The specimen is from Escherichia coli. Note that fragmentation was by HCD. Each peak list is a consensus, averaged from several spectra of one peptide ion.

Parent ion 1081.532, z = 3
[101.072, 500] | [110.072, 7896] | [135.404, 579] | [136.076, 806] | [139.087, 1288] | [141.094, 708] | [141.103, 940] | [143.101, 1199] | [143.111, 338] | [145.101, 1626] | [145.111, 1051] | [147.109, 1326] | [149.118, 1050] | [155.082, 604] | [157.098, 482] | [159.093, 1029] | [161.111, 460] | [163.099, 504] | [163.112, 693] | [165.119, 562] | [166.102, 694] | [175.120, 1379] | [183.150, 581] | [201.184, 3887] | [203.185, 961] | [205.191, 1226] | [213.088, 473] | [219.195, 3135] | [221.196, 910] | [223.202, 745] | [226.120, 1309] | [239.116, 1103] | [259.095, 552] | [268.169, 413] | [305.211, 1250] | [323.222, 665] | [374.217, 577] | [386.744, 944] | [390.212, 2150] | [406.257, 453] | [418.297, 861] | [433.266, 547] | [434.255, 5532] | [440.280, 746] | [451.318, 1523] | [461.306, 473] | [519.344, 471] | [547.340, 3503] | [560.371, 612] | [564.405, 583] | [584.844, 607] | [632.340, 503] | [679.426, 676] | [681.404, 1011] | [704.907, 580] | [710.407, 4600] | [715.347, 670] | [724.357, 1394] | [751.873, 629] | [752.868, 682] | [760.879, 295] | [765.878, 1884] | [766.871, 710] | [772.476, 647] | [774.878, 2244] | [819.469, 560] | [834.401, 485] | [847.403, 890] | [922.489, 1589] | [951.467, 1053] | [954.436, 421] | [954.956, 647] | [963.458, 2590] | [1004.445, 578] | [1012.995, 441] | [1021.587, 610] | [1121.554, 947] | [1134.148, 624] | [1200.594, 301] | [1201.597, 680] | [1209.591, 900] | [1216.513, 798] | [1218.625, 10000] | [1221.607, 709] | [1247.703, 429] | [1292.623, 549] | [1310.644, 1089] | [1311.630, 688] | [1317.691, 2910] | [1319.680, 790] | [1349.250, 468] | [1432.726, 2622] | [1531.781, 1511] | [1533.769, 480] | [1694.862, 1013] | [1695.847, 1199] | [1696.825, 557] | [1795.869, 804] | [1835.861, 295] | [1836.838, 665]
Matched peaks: 110.07 (imm H), 136.08 (imm Y), 155.08 (internal PG), 175.12 (y1), 213.09 (internal PN[Deamidated]), 239.12 (internal TH), 268.17 (internal PGL), 305.21 (cleaved tag), 390.21 (y4), 406.26 (a1), 434.26 (b1), 519.34 (a2), 547.34 (b2), 632.34 (y6), 710.41 (b3), 715.35 (b10-18^2), 724.36 (b10^2), 765.88 (b11-18^2), 774.88 (b11^2), 847.40 (y8-17), 922.49 (b5), 951.47 (y9), 954.44 (b14-18^2), 954.96 (b14-17^2), 963.46 (b14^2), 1013.00 (b15^2), 1121.55 (y11), 1200.59 (y12-18), 1201.60 (y12-17), 1209.59 (b8), 1218.63 (y12), 1292.62 (b9-18), 1310.64 (b9), 1311.63 (b9 iso1), 1317.69 (y13), 1432.73 (y14), 1531.78 (y15), 1694.86 (y16), 1695.85 (y16 iso1), 1696.83 (y16 iso2), 1795.87 (y17)
Peptide call: [iTRAQ8plex]-EIYPN[Deamidated]GTETHTYVDVPGLSTMLEGASR, very strong
PTMs: an iTRAQ 8-plex tag on the N-terminus and deamidation on N5
Calculated monoisotopic mass: 3241.5756 Da
Cleavages seen: 17 of 26
Protein: Pantothenate synthetase (panC, P31663)
Location: 97-123
Order not shown by the fragments: P4-N5, G6-E8, G17-L18, S19-M21, L22-E23, G24-S26